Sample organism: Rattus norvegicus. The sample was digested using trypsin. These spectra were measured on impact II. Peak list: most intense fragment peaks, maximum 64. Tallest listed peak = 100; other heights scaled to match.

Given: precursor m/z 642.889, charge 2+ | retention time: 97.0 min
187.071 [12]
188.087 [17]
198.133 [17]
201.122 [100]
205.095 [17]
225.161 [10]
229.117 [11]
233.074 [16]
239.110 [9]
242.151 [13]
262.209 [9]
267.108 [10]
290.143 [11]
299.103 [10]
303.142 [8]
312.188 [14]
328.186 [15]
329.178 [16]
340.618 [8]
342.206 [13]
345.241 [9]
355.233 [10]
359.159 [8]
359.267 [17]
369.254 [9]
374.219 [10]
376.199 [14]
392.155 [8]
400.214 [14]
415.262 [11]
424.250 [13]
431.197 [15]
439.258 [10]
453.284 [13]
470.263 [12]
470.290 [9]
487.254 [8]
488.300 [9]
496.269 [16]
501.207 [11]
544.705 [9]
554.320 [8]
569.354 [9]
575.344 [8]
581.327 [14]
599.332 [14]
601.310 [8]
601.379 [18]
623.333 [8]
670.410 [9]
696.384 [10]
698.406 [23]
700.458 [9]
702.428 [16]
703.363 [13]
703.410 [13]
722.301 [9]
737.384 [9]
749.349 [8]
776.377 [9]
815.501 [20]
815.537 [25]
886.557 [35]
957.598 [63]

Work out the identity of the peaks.
359.267 y3 | 488.300 y4 | 702.428 y6 | 815.537 y7 | 886.557 y8 | 957.598 y9 | 229.117 b2 | 328.186 b3 | 470.263 b5 | 470.290 y4-H2O | 201.122 a2 | 242.151 int VAA | 355.233 int IVAA

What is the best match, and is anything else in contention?
DIVAALTLEVLK
Confidence: confident
Next best: -

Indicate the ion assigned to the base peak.
Ion: a2. m/z: 201.122. Corresponds to the first 2 residues (DI), charge 1+, minus CO.

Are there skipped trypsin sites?
The peptide contains none.

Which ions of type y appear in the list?
y3, y4, y6, y7, y8 and y9.